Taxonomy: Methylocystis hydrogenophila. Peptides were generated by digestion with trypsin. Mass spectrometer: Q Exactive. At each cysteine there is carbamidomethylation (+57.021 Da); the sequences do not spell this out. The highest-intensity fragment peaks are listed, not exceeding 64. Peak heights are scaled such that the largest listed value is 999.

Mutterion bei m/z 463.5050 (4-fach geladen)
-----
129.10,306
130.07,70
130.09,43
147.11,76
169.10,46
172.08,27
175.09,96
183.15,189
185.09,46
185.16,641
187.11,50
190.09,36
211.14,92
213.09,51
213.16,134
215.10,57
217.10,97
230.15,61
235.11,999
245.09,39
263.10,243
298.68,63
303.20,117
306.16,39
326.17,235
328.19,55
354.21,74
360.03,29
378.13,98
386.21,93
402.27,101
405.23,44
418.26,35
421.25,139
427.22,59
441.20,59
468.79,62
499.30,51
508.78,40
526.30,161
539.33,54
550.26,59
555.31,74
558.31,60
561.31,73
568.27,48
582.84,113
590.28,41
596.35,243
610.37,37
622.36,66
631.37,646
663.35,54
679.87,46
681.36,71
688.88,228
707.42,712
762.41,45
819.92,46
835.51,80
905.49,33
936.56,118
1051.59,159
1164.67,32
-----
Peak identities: internal DF-CO (235.11); y(7) (707.42); y(12)++ (631.37); a(2) (185.16); y(1)-H2O (129.10); internal DF (263.10); internal DPL (326.17); y(13)++ (688.88); internal PL-CO (183.15); y(10)++ (526.30); y(10) (1051.59); y(12)+++ (421.25); b(2) (213.16); y(9) (936.56); y(3) (303.20); y(11)++ (582.84); y(4) (402.27); internal DFD (378.13); internal PL (211.14); y(8) (835.51); y(1) (147.11); internal PLDTK (555.31); y(7)++ (354.21); internal PAHVGV (561.31); y(12)-H2O++ (622.36); y(9)++ (468.79); internal TK (230.15); internal PLDT (427.22); internal DPLD (441.20); internal VD (215.10); b(3) (328.19); y(5) (539.33); internal DP (213.09); internal VD-CO (187.11); internal DP-CO (185.09); internal PA (169.10); y(15)++ (819.92); y(13)-H2O++ (679.87); y(14)++ (762.41); internal PAHV (405.23); y(1)-NH3 (130.09); b(5) (590.28); internal PAH (306.16); y(6) (610.37); y(8)++ (418.26); y(11) (1164.67)
Candidate sequences:
1. LVDFDPLDTKPAHVGVK: 99%
Molecular formula: C85H135N21O25; Precursor mass error: -1.6 ppm; Matched intensity: 85%; Bond coverage: 14 of 16; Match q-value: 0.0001; Neutral mass: 1849.991 Da